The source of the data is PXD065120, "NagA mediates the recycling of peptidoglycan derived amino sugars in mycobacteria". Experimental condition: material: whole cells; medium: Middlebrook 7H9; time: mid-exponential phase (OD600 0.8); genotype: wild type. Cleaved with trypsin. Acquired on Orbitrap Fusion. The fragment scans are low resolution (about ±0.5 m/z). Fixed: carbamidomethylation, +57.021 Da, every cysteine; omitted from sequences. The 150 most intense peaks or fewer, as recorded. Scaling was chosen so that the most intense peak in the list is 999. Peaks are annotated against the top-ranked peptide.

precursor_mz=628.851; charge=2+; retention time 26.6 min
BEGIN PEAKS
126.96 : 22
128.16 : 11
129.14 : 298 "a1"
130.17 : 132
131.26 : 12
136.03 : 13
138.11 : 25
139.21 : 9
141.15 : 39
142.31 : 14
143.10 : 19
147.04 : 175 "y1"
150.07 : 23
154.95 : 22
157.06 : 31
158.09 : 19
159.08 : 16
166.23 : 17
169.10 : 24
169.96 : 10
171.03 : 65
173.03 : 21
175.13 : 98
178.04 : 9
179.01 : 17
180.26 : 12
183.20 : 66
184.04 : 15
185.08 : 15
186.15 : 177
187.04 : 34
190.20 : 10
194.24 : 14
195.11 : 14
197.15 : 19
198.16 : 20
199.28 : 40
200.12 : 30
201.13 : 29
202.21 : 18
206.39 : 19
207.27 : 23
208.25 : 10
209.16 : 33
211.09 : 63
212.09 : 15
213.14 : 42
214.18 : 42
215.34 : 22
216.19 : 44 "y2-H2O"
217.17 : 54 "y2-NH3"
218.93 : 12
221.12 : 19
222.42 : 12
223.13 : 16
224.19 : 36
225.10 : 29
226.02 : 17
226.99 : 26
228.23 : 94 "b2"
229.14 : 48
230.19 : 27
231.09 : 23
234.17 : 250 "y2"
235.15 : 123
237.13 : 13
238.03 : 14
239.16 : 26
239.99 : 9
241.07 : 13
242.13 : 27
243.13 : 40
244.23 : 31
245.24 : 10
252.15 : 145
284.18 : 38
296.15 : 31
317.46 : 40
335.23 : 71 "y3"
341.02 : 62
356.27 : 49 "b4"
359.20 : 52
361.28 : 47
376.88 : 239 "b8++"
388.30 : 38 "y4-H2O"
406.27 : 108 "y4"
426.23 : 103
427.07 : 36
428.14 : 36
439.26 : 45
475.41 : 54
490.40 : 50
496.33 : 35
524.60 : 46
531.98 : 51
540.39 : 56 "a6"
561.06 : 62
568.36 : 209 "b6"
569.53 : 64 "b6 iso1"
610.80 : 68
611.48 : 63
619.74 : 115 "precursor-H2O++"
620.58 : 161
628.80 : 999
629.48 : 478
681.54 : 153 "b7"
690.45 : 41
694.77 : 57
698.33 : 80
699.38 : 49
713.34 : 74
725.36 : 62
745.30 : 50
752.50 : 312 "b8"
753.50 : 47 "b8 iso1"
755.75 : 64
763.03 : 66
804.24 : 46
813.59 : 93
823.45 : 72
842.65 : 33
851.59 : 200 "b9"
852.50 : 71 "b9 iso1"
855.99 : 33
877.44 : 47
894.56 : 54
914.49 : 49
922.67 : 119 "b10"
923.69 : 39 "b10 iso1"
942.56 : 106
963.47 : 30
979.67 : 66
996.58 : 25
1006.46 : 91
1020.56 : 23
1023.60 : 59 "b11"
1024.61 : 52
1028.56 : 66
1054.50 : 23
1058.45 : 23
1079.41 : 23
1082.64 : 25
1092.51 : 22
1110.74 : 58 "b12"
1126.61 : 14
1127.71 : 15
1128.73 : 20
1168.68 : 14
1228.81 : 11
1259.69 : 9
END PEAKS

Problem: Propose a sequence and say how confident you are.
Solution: RAGAPDLAVATSK - confident

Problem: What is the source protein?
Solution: Exopolyphosphatase 1 (MSMEI_0916, I7G2R8), residues 199 to 211; the same sequence is also encoded elsewhere (other genes: 1).

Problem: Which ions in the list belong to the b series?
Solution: b2, b4, b6, b7, b8, b9, b10, b11 and b12.

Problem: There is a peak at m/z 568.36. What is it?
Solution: You are looking at b6 at m/z 568.36, which corresponds to the first 6 residues (RAGAPD), charge 1+.